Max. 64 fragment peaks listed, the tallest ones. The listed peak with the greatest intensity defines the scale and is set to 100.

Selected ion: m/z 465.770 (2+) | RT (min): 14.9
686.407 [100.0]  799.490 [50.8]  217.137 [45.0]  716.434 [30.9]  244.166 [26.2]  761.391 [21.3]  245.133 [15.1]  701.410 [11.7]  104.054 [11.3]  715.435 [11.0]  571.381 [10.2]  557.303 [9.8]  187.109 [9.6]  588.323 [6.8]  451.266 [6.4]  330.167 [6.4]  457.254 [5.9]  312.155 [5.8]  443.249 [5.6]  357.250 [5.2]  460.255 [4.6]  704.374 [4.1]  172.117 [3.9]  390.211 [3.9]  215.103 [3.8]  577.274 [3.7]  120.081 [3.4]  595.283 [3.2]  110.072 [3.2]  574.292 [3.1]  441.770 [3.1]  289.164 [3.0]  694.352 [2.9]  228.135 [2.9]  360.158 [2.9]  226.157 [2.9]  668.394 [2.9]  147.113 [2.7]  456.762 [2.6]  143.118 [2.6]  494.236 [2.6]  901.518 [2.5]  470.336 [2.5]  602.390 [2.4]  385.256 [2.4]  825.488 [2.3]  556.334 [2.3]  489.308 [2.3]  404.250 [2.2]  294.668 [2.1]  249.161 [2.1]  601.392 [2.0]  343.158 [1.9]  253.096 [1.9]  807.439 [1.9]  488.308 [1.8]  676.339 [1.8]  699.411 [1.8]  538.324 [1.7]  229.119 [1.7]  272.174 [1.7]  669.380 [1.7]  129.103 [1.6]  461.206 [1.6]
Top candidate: MLDTLLPK
Chance of being right: 99%
Alternative assignments: none found
Modifications: none; Formula: C42H75N9O12S; Observed mass: 929.525 Da; Order taken from the database: none
Marked peaks: imm(M) (104.054); y1-H2O (129.103); y1 (147.113); a2 (217.137); y2-H2O (226.157); int(LD) (229.119); y2 (244.166); b2 (245.133); int(LDT-H2O) (312.155); int(LDT) (330.167); y3 (357.250); b3 (360.158); int(LDTL) (443.249); precursor-H2O++ (456.762); precursor-NH3++ (457.254); b4 (461.206); y4 (470.336); y5 (571.381); b5 (574.292); y6-H2O (668.394); y6-NH3 (669.380); y6 (686.407); y7 (799.490)

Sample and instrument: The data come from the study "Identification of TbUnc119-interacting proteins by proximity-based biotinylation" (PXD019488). The sample comes from Trypanosoma brucei. Sample conditions: strain: procyclic form; material: cells; genotype: N-terminal BioID2 fusion of TbUnc119 (3HA-BioID2-TbUnc119), cumate-inducible; treatment: proximity biotinylation bait: TbUnc119; extract: streptavidin affinity-purified biotinylated proteins, on-bead trypsin digest. Enzyme used for proteolysis: trypsin. The experiment used TripleTOF 5600 as its mass spectrometer.